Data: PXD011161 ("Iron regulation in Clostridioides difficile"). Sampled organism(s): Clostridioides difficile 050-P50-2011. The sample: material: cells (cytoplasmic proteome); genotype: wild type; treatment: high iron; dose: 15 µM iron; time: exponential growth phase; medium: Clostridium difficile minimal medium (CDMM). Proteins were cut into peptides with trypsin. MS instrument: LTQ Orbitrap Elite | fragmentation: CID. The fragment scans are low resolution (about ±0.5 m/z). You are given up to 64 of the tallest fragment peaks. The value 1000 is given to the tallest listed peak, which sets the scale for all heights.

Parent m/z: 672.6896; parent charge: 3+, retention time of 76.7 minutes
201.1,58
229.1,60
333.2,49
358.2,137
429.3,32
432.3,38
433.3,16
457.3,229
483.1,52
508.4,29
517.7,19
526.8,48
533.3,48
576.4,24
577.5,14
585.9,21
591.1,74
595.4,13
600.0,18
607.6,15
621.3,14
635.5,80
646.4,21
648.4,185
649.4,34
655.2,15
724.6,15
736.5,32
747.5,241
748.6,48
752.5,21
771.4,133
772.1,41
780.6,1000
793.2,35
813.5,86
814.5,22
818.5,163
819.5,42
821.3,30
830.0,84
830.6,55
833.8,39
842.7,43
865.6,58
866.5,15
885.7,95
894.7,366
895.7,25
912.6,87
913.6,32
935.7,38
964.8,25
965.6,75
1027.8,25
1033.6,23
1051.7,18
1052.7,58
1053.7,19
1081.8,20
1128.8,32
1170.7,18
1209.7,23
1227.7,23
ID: DIEVPPTLVSFAVDTVDAK (prob. 0.99)
Modified residues: none; Molecular formula: C91H146N20O31; Theoretical neutral mass: 2015.0463 Da; Precursor error: +0.3 ppm; Intensity explained: 75%; Precursor neutral mass: 2015.047 Da; Stretches of unproven order: D1-I2, P5-T7, D17-A18
Matched peaks: b2 = 229.1; y3 = 333.2; b3 = 358.2; y4 = 432.3; b4 = 457.3; y5 = 533.3; y11²⁺ = 576.4; b12²⁺ = 635.5; y6 = 648.4; y6 isotope = 649.4; y7 = 747.5; y7 isotope = 748.6; b7 = 752.5; y15-H2O²⁺ = 771.4; y15²⁺ = 780.6; y8 = 818.5; y8 isotope = 819.5; y16²⁺ = 830.0; b16²⁺ = 842.7; b8 = 865.6; b8 isotope = 866.5; y17-H2O²⁺ = 885.7; y17²⁺ = 894.7; b18²⁺ = 935.7; y9 = 965.6; b10-H2O = 1033.6; b10 = 1051.7; y10 = 1052.7; y10 isotope = 1053.7